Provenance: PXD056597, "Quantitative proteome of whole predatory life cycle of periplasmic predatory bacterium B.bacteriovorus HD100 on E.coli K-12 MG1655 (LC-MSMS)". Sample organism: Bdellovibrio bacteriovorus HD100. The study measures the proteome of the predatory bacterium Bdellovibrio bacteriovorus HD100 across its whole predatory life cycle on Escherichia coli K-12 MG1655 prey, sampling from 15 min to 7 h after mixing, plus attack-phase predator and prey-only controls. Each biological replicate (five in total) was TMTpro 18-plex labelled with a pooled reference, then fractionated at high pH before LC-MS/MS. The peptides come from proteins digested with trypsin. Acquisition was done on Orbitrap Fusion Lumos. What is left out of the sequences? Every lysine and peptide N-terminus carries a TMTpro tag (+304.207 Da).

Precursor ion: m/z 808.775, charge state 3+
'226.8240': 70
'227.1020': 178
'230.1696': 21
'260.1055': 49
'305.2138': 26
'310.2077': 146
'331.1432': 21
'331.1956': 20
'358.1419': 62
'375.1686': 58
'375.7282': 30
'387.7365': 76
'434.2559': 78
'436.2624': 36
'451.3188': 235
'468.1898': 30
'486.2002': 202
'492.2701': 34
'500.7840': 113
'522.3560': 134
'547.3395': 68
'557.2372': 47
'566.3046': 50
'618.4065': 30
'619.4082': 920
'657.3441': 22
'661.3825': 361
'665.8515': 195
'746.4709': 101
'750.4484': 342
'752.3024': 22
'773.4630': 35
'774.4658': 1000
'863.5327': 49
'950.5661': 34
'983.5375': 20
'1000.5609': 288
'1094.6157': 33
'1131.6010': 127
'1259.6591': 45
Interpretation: EINLPEMQAGSSIMPAK
How sure: 99%
Alternatives: -
Formula: C93[13C]14H180N22[15N]4O32S2
Theoretical neutral mass: 2423.3049 Da
Bonds covered: 14 of 16
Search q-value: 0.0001
Protein's organism: Bdellovibrio bacteriovorus
Precursor neutral mass: 2423.303 Da
Order not shown by the fragments: P5-E6, G10-S11
Marked peaks: 451.3188 = y(1); 522.3560 = y(2); 619.4082 = y(3); 310.2077 = y(3) 2+; 750.4484 = y(4); 375.7282 = y(4) 2+; 863.5327 = y(5); 950.5661 = y(6); 1094.6157 = y(8); 434.2559 = b(1); 547.3395 = b(2); 661.3825 = b(3); 774.4658 = b(4); 1000.5609 = b(6); 1131.6010 = b(7); 1259.6591 = b(8); 983.5375 = b(6)-NH3; 746.4709 = a(4); 227.1020 = int(PE); 260.1055 = int(MQ); 331.1432 = int(MQA); 358.1419 = int(PEM); 486.2002 = int(PEMQ); 557.2372 = int(PEMQA); 305.2138 = tag ion